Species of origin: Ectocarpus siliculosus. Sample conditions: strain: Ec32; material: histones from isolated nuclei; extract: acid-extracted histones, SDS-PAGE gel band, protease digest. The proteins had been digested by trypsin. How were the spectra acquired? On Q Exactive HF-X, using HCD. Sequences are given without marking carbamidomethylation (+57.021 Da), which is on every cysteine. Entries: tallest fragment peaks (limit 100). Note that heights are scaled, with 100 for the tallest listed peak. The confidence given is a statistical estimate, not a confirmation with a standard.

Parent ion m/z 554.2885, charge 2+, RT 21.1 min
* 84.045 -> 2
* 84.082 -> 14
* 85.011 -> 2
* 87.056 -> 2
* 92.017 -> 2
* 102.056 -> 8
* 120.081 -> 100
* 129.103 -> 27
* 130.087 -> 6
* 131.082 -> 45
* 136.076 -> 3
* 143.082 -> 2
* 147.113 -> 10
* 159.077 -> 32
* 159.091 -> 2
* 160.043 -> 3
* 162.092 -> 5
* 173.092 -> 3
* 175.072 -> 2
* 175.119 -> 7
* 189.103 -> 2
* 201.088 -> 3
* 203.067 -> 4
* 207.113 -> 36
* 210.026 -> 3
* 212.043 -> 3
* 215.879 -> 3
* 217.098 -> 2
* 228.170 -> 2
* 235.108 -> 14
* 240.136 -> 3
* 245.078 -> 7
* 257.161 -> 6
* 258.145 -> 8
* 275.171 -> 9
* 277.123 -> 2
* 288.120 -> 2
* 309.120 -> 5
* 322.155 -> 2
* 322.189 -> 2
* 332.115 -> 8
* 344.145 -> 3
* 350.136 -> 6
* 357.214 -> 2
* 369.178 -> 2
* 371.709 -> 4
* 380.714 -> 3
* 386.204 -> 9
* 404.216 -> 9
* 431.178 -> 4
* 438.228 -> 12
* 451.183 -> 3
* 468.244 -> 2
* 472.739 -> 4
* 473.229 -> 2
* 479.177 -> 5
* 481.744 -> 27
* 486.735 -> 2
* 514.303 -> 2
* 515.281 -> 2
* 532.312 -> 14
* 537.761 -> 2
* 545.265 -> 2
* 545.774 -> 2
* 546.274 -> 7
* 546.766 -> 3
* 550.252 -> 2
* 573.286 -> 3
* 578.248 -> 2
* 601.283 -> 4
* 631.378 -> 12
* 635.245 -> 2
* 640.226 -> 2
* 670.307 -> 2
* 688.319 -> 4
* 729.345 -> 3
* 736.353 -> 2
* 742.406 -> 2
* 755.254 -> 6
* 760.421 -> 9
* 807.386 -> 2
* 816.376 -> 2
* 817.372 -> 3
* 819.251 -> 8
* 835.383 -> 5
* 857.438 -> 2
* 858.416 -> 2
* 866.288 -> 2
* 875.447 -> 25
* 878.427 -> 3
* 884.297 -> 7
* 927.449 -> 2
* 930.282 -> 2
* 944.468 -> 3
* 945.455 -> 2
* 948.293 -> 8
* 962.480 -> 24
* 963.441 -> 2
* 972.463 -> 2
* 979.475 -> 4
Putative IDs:
- KTAAYGHFGR [almost certain, 99%]
Molecular formula: C50H74N16O13
Calculated monoisotopic mass: 1106.5621 Da
Precursor error: +0.3 ppm
Intensity explained: 20%
Bond coverage: 6 of 9
Protein: S-adenosylmethionine synthase (SAMS1, D7FN56)
Position in protein: 373-382
Order not fixed by the main ion series: G6-G9
Peak annotations: Imm-K-NH3 (84.082), Imm-F (120.081), Imm-Y (136.076), y1 (175.119), precursor-NH3(2+) (545.774), y5 (573.286), y6 (736.353), y7 (807.386), y8 (878.427), y9 (979.475)